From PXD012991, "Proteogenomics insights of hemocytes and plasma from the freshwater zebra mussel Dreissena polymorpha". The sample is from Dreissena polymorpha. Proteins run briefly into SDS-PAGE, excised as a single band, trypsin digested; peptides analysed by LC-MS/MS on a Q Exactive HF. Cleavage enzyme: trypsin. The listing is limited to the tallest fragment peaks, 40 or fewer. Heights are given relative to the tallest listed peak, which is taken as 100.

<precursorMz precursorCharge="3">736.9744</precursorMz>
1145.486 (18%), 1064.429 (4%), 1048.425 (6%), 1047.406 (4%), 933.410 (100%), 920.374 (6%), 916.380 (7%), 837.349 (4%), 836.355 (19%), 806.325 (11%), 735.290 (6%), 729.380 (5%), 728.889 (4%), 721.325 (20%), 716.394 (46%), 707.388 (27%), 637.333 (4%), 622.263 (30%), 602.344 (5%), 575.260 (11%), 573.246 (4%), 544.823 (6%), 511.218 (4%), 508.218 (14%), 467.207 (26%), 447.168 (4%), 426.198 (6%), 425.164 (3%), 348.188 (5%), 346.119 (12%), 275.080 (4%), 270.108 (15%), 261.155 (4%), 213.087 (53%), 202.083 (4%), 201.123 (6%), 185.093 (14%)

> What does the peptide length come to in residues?
Length: 20 residues.

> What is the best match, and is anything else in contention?
1. KTC[Carbamidomethyl]NAC[Carbamidomethyl]ANSGPDPDVNC[Carbamidomethyl]SNK [99%]

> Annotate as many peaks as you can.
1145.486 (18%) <y10>, 1064.429 (4%) <b10>, 1048.425 (6%) <y9>, 1047.406 (4%) <b10-NH3>, 933.410 (100%) <y8>, 920.374 (6%) <b8>, 916.380 (7%) <y8-NH3>, 837.349 (4%) <?>, 836.355 (19%) <y7>, 806.325 (11%) <b7>, 735.290 (6%) <b6>, 729.380 (5%) <?>, 728.889 (4%) <?>, 721.325 (20%) <y6>, 716.394 (46%) <?>, 707.388 (27%) <?>, 637.333 (4%) <?>, 622.263 (30%) <y5>, 602.344 (5%) <?>, 575.260 (11%) <b5>, 573.246 (4%) <y10^2>, 544.823 (6%) <?>, 511.218 (4%) <?>, 508.218 (14%) <y4>, 467.207 (26%) <y8^2>, 447.168 (4%) <internal-TC[Carbamidomethyl]NA>, 426.198 (6%) <internal-PDVN>, 425.164 (3%) <internal-PDPD>, 348.188 (5%) <y3>, 346.119 (12%) <internal-C[Carbamidomethyl]NA>, 275.080 (4%) <internal-C[Carbamidomethyl]N>, 270.108 (15%) <internal-GPD>, 261.155 (4%) <y2>, 213.087 (53%) <internal-PD>, 202.083 (4%) <internal-NS>, 201.123 (6%) <?>, 185.093 (14%) <internal-PD-CO>

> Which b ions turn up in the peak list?
b5, b6, b7, b8 and b10.

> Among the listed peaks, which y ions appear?
y2, y3, y4, y5, y6, y7, y8, y9 and y10.